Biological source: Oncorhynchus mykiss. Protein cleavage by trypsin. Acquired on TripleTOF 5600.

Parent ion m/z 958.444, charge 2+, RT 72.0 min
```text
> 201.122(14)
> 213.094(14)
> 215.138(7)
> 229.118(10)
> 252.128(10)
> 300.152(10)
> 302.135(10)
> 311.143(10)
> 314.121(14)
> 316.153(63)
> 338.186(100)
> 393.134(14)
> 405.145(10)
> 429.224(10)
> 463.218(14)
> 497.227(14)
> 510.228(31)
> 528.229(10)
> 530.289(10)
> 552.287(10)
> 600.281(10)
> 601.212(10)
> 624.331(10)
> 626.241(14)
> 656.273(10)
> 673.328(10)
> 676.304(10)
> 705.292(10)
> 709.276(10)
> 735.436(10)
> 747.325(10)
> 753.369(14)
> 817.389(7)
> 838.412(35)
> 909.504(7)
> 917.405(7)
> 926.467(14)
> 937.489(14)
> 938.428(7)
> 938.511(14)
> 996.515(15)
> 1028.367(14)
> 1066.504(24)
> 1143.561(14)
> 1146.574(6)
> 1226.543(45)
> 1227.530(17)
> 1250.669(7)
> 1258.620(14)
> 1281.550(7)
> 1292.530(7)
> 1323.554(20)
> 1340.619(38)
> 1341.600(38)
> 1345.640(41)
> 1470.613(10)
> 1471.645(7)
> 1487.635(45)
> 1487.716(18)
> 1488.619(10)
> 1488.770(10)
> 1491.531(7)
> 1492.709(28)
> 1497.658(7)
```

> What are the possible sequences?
{"SLDLFNC(+57.02)EVTNLGDYR": "99%"}

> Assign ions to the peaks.
* 338.186 = y2
* 510.228 = y4
* 838.412 = y7
* 937.489 = y8
* 1066.504 = y9
* 1226.543 = y10
* 1487.635 = y12
* 201.122 = b2
* 316.153 = b3
* 1323.554 = y11-NH3
* 1470.613 = y12-NH3
* 673.328 = b6-NH3

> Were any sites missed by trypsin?
No, none.

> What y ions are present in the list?
y2, y4, y7, y8, y9, y10 and y12.

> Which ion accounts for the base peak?
The peak at m/z 338.186 comes from y2, that is, the last 2 residues (YR), charge 1+.